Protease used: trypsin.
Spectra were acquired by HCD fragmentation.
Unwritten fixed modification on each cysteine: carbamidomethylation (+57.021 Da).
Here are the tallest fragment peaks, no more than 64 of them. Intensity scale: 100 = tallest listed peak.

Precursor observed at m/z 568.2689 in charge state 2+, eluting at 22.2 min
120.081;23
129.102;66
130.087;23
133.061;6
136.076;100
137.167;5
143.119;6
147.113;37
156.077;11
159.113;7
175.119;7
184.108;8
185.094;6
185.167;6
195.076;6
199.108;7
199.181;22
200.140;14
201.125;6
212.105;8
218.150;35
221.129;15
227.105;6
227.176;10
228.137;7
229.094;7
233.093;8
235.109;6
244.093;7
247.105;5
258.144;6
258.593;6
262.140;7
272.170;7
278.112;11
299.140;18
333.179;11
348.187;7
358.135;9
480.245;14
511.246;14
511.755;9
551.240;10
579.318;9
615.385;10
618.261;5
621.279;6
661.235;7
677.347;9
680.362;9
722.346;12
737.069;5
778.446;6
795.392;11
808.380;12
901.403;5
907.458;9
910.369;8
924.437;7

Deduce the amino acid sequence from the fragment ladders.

The precursor is at m/z 568.2689, its charge is 2+, and its neutral mass is 1134.523 Da.

We read the y series from the C-terminus, starting from water plus a proton (19.018):
y1 147.113: +128.095 = K
y2 218.150: +71.037 = A
y3 333.179: +115.029 = D
y4 480.245: +147.066 = F
y5 579.318: +99.073 = V
y6 680.362: +101.044 = T
y7 795.392: +115.030 = a mass that would fit D
y8 924.437: +129.045 = E
From the last y ion to the whole peptide (MH+): 211.09 = a mass that would fit N + P

Putting the steps together: [211.09]E[115.030]TVFDAK. This is not a full sequence.

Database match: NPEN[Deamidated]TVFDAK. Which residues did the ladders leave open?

211.09 = NP (calculated 211.096)
115.030 = N[Deamidated] (calculated 115.027)
Its calculated mass is 1134.519 Da, and the precursor gives 1134.523.

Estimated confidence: confident
Peak assignments: 120.08 F immonium, 129.10 y(1)-H2O, 130.09 y(1)-NH3, 147.11 y(1), 184.11 a(2), 195.08 b(2)-NH3, 200.14 y(2)-H2O, 201.13 y(2)-NH3, 212.11 b(2), 218.15 y(2), 333.18 y(3), 480.25 y(4), 511.25 y(9)^2, 579.32 y(5), 680.36 y(6), 795.39 y(7), 924.44 y(8)